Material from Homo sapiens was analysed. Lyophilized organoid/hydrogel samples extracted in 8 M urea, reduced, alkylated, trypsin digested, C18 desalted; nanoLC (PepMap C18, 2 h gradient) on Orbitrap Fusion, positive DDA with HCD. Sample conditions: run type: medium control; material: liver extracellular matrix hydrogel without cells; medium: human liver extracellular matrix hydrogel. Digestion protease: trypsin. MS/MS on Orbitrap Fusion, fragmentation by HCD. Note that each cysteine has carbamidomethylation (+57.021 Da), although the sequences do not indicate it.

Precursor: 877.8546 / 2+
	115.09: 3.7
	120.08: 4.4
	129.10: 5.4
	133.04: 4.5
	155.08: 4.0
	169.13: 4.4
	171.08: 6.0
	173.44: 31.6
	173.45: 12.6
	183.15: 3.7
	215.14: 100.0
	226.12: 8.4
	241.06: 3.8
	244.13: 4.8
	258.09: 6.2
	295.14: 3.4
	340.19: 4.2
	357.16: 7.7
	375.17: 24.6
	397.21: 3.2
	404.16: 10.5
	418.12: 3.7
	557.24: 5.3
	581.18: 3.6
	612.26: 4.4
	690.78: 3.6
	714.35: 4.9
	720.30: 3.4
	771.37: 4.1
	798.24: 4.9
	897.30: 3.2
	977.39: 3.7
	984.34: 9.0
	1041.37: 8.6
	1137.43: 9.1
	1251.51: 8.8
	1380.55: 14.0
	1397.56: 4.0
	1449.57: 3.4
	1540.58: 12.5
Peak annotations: 215.14 y2 +PV, 375.17 y3 +C, 714.35 y6 +PLE, 771.37 y7 +G, 244.13 b2 +DK, 404.16 b3 +C, 984.34 b7, 1041.37 b8 +G, 1251.51 b10 +PL, 1380.55 b11 +E, 690.78 b11++, 1540.58 b12 +C, 357.16 y3-H2O, 226.12 b2-H2O, 155.08 internal-GP, 258.09 internal-CP, 340.19 internal-PLE, 397.21 internal-GPLE, 418.12 internal-CPC, 581.18 internal-PCCY, 133.04 imm C(cam)
Top candidate: DKCPCCYGPLECPV (confident, 99%)
Modifications: only the fixed ones
Intensity explained: 68%
Taxon: Homo sapiens